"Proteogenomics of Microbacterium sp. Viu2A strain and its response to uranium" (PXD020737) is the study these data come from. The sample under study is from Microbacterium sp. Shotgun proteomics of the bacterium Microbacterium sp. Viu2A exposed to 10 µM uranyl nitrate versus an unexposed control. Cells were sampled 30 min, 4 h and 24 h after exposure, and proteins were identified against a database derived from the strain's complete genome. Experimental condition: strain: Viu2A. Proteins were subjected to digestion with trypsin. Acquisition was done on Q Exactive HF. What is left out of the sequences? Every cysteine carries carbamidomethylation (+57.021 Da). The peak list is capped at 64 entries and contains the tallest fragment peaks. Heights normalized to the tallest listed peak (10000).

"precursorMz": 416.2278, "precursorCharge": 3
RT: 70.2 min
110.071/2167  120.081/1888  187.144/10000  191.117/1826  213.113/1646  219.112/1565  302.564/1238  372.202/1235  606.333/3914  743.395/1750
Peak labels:
606.333 y5
743.395 y6
372.202 y6²⁺
187.144 a2
191.117 internal AF-CO
219.112 internal AF
110.071 imm(H)
120.081 imm(F)
Best match: TLAFAHGFNIR
Reliability: uncertain, 60%
Other candidates: other [uncertain, 40%]